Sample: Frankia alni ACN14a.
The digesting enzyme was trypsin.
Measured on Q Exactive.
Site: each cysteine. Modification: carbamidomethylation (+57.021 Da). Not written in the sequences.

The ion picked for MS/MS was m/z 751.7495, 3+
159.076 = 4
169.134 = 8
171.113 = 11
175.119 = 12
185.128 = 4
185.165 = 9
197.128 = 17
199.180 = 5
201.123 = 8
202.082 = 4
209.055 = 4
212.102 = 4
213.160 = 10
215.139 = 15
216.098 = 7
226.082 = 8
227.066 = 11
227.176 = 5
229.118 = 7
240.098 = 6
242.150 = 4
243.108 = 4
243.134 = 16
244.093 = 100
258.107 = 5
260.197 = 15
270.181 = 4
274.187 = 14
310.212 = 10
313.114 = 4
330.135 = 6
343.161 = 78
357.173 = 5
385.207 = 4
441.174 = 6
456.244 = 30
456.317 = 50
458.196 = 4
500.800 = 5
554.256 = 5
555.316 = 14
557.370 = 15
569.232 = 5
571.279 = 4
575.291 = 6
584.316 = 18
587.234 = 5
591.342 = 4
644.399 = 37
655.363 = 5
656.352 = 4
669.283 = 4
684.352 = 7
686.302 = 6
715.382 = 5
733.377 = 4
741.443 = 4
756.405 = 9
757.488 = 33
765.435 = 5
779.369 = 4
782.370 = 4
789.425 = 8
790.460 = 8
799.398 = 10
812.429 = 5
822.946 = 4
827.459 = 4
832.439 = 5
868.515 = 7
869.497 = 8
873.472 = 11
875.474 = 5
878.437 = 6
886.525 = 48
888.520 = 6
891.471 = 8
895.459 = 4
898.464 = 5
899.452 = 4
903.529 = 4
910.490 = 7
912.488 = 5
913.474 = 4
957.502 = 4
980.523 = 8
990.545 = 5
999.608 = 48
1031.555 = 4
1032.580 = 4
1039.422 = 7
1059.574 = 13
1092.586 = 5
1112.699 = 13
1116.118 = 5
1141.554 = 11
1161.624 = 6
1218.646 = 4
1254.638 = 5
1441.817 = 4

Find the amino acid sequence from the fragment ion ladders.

In neutral form, the 3+ precursor at m/z 751.7495 has a mass of 2252.227 Da.

From a start of water plus a proton (19.018), the y ions read from the C-terminal end:
y2 260.197: +241.179 = a gap that fits K + L/I (order open)
y4 456.317: +196.120 = a gap that fits P + V (order open)
y5 557.370: +101.053 = T
y6 644.399: +87.029 = S
y7 757.488: +113.089 = L/I
y8 886.525: +129.037 = E
y9 999.608: +113.083 = L/I
y10 1112.699: +113.091 = L/I
y(n) 1441.817: +329.118 = an unassigned stretch
From the last y ion to the intact peptide (MH+): 811.42 = an unassigned stretch

The b series is read from the N-terminus and starts from a proton (1.007):
b2 244.093: +243.086 = a gap that fits D + Q, or E + N, or G + W (order open)
b3 343.161: +99.068 = V
b4 456.244: +113.083 = L/I
b5 555.316: +99.072 = V
b6 684.352: +129.036 = E
b7 812.429: +128.077 = Q
b8 899.452: +87.023 = S
b10 1141.554: +242.102 = a gap that fits N + Q (order open)
b11 1254.638: +113.084 = L/I

Combined: <gap 243.086>VLVEQS<gap 242.102>LLELST<gap 196.120><gap 241.179>. These steps give only the mass of each gap. L is written for L/I.

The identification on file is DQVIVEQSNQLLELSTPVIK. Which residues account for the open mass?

DQ weighs 243.086, for the gap of 243.086.
NQ weighs 242.102, for the gap of 242.102.
PV weighs 196.121, for the gap of 196.120.
IK weighs 241.179, for the gap of 241.179.
The peptide's calculated mass is 2252.226 Da.

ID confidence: 99%
Peak labels: int(PV-CO) 169.134 | int(VI-CO) 185.165 | int(PV) 197.128 | int(LL-CO) 199.180 | int(LS) 201.123 | int(SN) 202.082 | int(VI) 213.160 | int(LE-CO) 215.139 | a2 216.098 | b2-H2O 226.082 | b2-NH3 227.066 | int(LL) 227.176 | int(VE) 229.118 | int(EQ-H2O) 240.098 | int(QL) 242.150 | int(NQ) 243.108 | int(LE) 243.134 | b2 244.093 | int(EQ) 258.107 | y2 260.197 | y5-H2O 2+ 270.181 | int(PVI) 310.212 | b3 343.161 | int(STPV) 385.207 | b4 456.244 | y4 456.317 | b5 555.316 | y5 557.370 | y6 644.399 | b6 684.352 | y7 757.488 | b7 812.429 | y8-H2O 868.515 | y8-NH3 869.497 | y8 886.525 | b8 899.452 | y9 999.608 | y10 1112.699 | b10 1141.554 | b11 1254.638 | y13 1441.817